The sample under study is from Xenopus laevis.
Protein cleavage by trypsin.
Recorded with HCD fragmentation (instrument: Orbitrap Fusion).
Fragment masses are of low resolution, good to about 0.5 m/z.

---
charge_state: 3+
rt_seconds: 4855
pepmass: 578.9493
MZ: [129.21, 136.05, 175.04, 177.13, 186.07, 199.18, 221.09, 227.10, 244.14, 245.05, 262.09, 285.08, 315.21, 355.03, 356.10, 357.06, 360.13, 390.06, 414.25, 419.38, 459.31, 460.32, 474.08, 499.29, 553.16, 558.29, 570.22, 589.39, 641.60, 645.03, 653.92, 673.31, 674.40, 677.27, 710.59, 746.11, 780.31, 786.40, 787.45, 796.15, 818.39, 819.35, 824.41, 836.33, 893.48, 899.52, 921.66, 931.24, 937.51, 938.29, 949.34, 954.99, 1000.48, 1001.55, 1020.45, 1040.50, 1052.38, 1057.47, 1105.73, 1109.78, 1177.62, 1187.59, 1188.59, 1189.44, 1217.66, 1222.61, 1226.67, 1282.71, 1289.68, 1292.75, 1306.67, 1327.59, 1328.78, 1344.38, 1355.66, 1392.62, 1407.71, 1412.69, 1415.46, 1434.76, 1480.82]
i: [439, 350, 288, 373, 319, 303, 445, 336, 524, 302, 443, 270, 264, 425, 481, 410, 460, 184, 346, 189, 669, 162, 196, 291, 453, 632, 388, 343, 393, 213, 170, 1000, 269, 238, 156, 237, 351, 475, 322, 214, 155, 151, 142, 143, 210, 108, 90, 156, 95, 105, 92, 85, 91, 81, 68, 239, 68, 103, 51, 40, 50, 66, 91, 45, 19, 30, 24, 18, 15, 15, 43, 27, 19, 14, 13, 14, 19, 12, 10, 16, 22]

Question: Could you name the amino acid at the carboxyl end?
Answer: K, lysine.

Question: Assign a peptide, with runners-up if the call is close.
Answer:
1) EDAIEHFLNLYQDK: 0.99

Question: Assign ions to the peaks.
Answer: immonium Y 136.05, y2 262.09, y3 390.06, y11³⁺ 474.08, y4 553.16, b5 558.29, y9²⁺ 589.39, y10²⁺ 653.92, b11²⁺ 673.31, b6-H2O 677.27, y11²⁺ 710.59, y12²⁺ 746.11, y6 780.31, b7-H2O 824.41, y7 893.48, y8 1040.50, b9-NH3 1052.38, y9 1177.62, y10 1306.67, b11-H2O 1327.59, b11-H2O+i 1328.78

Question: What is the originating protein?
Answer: Poly [ADP-ribose] polymerase 1 (parp1, P31669), residues 591 to 604 (shared; other genes: 1).

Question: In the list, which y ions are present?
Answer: y2, y3, y4, y6, y7, y8, y9, y10, y11 and y12.

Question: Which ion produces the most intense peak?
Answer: Ion b11²⁺ is the peak at m/z 673.31: the first 11 residues (EDAIEHFLNLY), charge 2+.

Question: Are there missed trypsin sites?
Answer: None.